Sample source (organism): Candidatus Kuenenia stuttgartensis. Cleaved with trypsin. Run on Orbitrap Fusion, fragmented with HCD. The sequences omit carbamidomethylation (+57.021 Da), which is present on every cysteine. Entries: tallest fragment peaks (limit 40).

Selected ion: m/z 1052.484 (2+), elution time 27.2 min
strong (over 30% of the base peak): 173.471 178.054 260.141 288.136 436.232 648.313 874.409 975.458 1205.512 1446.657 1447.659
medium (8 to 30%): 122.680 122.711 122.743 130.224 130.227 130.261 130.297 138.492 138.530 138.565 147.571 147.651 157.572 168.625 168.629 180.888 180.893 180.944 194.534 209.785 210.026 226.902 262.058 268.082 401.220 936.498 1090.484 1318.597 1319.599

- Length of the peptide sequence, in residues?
  18 residues in total.

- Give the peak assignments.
  436.232 = y_3 +FNR, 648.313 = y_5 +PD, 874.409 = y_7 +PE, 975.458 = y_8 +T, 1090.484 = y_9 +D, 1205.512 = y_10 +D, 1318.597 = y_11 +I, 1446.657 = y_13 +GA, 288.136 = b_2 +TW, 401.220 = b_3 +I, 260.141 = a_2, 1319.599 = y_11 13C, 1447.659 = y_13 13C

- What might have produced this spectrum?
  1. TWIEQGAIDDTPEPDFNR, 99%